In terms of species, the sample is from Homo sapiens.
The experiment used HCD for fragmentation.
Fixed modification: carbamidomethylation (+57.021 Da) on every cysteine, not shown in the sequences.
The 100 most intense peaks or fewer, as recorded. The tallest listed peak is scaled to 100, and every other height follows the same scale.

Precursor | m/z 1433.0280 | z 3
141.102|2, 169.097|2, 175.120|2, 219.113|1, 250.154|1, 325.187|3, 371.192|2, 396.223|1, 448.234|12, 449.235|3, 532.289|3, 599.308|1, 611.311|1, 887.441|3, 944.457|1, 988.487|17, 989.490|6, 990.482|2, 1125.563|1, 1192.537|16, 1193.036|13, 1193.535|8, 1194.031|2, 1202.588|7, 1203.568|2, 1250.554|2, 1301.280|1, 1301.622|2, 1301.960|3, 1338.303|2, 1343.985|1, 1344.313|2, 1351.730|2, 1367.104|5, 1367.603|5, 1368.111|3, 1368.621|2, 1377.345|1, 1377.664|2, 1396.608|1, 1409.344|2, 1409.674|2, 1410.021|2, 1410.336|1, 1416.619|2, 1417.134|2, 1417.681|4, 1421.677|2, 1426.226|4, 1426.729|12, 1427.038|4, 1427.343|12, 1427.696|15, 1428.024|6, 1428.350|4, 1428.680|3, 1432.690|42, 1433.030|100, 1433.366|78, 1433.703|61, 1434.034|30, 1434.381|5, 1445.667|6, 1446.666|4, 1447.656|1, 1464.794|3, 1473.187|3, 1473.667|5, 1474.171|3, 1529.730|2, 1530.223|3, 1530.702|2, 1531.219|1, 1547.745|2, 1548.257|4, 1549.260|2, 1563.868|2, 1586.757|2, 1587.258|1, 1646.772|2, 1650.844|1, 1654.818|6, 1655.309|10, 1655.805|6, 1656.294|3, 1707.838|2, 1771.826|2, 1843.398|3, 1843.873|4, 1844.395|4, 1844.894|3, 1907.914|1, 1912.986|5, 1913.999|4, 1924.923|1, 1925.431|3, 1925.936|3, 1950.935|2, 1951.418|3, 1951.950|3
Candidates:
1) APVQSQGSQNKLLLVSFDGFRWNYDQDVDTPNLDAMAR isolated at M+1, probability 90%
Formula: C188H287N53O61S; Monoisotopic mass: 4295.0706 Da; Backbone bonds with an ion: 15 of 37; Source protein: Ectonucleotide pyrophosphatase/phosphodiesterase family member 7 (ENPP7, Q6UWV6); Residues: 22-59; Taxon: Homo sapiens; Observed mass: 4296.062 Da (M+1 peak)
Peak identities:
175.120  y1
448.234  y4
887.441  y8
988.487  y9
1202.588  y11
1445.667  y13
1192.537  y20^2+
1367.104  y23^2+
1416.619  y24^2+
1473.187  y25^2+
1529.730  y26^2+
1843.398  y32^2+
1950.935  y34^2+
169.097  b2
396.223  b4
611.311  b6
1125.563  b11
1351.730  b13
1464.794  b14
1563.868  b15
1912.986  b18
1426.226  b25^2+
1547.745  b27^2+
1654.818  b29^2+
1924.923  b34^2+
250.154  b3-H2O
1417.681  b25-NH3^2+
1951.950  b35-NH3^2+
141.102  a2
1427.038  precursor-NH3^3+
1432.690  precursor^3+
325.187  int(PVQ)
449.235  y4 iso1
989.490  y9 iso1
1193.036  y20^2+ iso1
1193.535  y20^2+ iso2
1194.031  y20^2+ iso3
1367.603  y23^2+ iso1
1368.111  y23^2+ iso2
1368.621  y23^2+ iso3
1426.729  b25^2+ iso1
1433.030  precursor^3+ iso1
1433.366  precursor^3+ iso2
1433.703  precursor^3+ iso3
1446.666  y13 iso1
1447.656  y13 iso2
1530.223  y26^2+ iso1
1548.257  b27^2+ iso1
1655.309  b29^2+ iso1
1655.805  b29^2+ iso2
1656.294  b29^2+ iso3
1913.999  b18 iso1
1925.431  b34^2+ iso1
1925.936  b34^2+ iso2